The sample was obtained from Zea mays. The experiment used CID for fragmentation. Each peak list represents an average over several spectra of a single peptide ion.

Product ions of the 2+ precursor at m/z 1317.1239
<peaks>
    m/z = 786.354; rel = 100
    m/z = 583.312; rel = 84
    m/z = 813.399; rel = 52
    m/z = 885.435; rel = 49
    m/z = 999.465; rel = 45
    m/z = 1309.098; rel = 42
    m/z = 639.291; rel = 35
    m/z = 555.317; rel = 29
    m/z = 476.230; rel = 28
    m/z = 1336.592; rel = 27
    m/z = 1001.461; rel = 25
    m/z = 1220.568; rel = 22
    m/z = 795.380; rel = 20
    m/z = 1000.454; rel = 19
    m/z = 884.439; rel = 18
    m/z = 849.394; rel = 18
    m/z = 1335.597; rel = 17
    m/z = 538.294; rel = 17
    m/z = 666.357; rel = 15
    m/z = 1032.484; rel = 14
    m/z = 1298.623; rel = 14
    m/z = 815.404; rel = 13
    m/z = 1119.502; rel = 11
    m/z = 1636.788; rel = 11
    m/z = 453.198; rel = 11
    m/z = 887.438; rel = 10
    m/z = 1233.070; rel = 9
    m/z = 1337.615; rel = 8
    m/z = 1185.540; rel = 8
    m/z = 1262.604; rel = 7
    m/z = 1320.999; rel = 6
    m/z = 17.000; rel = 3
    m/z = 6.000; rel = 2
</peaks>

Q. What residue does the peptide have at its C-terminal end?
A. That is lysine (K).

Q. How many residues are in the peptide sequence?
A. It has 24 residues.

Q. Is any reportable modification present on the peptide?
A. No, none.

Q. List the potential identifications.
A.
1. LGGGQGITEADWLDTSFVFYDDVK, 0.99

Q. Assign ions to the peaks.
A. {"453.198": "b_6-17", "476.230": "y_4", "555.317": "a_7", "583.312": "b_7", "639.291": "y_5", "666.357": "b_8-18", "786.354": "y_6", "795.380": "b_9-18", "813.399": "b_9", "884.439": "b_10", "885.435": "y_7", "999.465": "b_11", "1000.454": "b_11 isotope", "1032.484": "y_8", "1185.540": "b_12", "1220.568": "y_10", "1298.623": "b_13", "1335.597": "y_11", "1336.592": "y_11 isotope", "1337.615": "y_11 2nd isotope"}

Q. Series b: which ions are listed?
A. b7, b9, b10, b11, b12 and b13.

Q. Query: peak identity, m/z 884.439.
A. m/z 884.439: b_10, the first 10 residues (LGGGQGITEA), charge 1+.

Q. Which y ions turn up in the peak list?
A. y4, y5, y6, y7, y8, y10 and y11.

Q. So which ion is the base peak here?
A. m/z 786.354 is y_6: the last 6 residues (FYDDVK), charge 1+.